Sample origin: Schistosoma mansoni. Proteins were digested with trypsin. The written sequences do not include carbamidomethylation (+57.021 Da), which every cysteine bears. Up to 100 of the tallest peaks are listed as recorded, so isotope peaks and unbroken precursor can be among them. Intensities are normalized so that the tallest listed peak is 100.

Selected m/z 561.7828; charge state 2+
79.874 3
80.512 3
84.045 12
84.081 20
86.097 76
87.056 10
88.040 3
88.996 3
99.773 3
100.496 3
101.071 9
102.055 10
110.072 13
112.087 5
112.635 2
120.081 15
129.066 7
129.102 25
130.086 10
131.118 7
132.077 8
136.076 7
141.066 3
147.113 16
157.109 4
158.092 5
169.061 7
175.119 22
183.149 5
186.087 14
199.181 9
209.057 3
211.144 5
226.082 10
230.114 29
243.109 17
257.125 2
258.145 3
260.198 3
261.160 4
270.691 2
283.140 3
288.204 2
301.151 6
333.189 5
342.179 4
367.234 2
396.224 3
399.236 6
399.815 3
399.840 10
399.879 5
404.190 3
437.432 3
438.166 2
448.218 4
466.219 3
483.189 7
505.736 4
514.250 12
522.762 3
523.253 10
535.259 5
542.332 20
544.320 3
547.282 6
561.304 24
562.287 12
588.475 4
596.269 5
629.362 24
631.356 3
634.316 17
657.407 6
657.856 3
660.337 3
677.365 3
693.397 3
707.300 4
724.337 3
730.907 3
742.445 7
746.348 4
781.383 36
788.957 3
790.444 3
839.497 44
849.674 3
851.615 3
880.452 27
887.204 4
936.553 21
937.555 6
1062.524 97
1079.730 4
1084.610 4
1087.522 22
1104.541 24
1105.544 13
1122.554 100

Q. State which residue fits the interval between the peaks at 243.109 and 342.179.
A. They sit 99.070 apart, and that matches valine (V) (residue mass 99.068).

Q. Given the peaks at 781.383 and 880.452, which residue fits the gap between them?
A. The spacing of 99.069 matches valine (V), whose residue mass is 99.068.

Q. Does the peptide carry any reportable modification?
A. No.

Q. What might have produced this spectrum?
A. NQVFSVDASR, confident

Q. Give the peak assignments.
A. 175.119 (y(1)), 333.189 (y(3)), 448.218 (y(4)), 547.282 (y(5)), 634.316 (y(6)), 781.383 (y(7)), 880.452 (y(8)), 243.109 (b(2)), 342.179 (b(3)), 157.109 (y(1)-H2O), 158.092 (y(1)-NH3), 226.082 (b(2)-NH3), 87.056 (a(1)), 1122.554 (precursor), 84.045 (imm Q-NH3), 88.040 (imm D), 101.071 (imm Q), 112.087 (imm R-NH3), 120.081 (imm F)

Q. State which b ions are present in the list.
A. b2 and b3.

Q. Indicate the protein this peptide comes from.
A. Presequence protease, mitochondrial (A0A3Q0KP01), residues 949 to 958 (not unique: other genes encoding it, 1).